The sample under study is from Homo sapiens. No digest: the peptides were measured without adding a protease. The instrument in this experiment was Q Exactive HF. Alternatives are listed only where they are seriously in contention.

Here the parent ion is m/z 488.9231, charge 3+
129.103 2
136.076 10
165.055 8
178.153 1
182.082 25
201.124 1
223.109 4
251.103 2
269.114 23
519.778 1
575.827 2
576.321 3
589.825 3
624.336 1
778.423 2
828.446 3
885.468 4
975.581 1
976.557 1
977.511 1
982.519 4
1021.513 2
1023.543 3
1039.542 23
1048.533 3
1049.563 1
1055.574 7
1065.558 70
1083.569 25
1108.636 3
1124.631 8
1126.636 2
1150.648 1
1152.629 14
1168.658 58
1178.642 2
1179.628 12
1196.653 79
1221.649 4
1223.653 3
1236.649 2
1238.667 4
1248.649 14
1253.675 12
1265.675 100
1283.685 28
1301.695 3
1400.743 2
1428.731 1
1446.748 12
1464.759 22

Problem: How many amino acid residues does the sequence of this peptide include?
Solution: Length: 12 residues.

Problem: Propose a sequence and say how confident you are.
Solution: RRRTEEGPTLSY - confident, 99%

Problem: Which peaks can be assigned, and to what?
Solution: 136.076 -> immonium Y | 182.082 -> y1 | 201.124 -> int. LS | 251.103 -> y2-H2O | 269.114 -> y2 | 589.825 -> b10-H2O²⁺ | 828.446 -> b6 | 885.468 -> b7 | 982.519 -> b8 | 1055.574 -> a9 | 1065.558 -> b9-H2O | 1083.569 -> b9 | 1168.658 -> a10 | 1178.642 -> b10-H2O | 1179.628 -> b10-NH3 | 1196.653 -> b10 | 1265.675 -> b11-H2O | 1283.685 -> b11 | 1464.759 -> precursor